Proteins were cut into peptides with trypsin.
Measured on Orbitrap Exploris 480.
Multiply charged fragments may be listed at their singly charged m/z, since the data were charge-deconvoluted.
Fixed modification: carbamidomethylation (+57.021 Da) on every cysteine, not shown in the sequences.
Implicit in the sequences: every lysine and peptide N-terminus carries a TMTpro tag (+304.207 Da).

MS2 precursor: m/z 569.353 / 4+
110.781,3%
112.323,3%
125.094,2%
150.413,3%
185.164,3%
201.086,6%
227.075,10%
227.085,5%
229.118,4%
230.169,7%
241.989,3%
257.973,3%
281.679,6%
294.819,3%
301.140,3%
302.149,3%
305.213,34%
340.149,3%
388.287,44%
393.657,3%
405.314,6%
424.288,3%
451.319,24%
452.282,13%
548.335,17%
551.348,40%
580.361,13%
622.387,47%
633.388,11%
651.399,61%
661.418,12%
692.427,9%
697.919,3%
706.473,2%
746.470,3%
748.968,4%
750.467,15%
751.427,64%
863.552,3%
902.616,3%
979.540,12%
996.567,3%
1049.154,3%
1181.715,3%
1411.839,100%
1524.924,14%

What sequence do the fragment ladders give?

Charge 4+ and m/z 569.353 put the neutral mass of the precursor at 2273.383 Da.

y ions, from the C-terminus, starting at water plus a proton (19.018):
y1 451.319: +432.301 = K(+304.21)
y2 580.361: +129.042 = E
y3 651.399: +71.038 = A
y4 750.467: +99.068 = V
y5 863.552: +113.085 = L/I
Delta (MH+ - last y): 1410.84 = residues left unassigned

In the b series, reading runs from the N-terminus and begins at a proton (1.007):
b1 452.282: +451.275 = F with the terminal +304.21
b2 551.348: +99.066 = V
b3 622.387: +71.039 = A
b4 751.427: +129.040 = E
b6 979.540: +228.113 = a mass that would fit D + L/I, or E + V, or M + P
b7 1411.839: +432.299 = K(+304.21)
b8 1524.924: +113.085 = L/I

Combined: FVAE[228.113]KLVAEK. These steps give only the mass of each gap. L stands for leucine or isoleucine, which have the same mass.

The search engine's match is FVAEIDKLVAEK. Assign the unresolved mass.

Gap 228.113 -> ID (228.111)
Calculated mass 2273.382 Da; observed 2273.383 Da.

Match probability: 99%
What each peak is: int. AE 201.09, int. ID 229.12, y2-H2O^2 281.68, whole tag 305.21, a1 424.29, y1 451.32, b1 452.28, int. DK 548.34, b2 551.35, y2 580.36, b3 622.39, y3-H2O 633.39, y3 651.40, int. IDK 661.42, y4 750.47, b4 751.43, y5 863.55, b6 979.54, b7 1411.84, b8 1524.92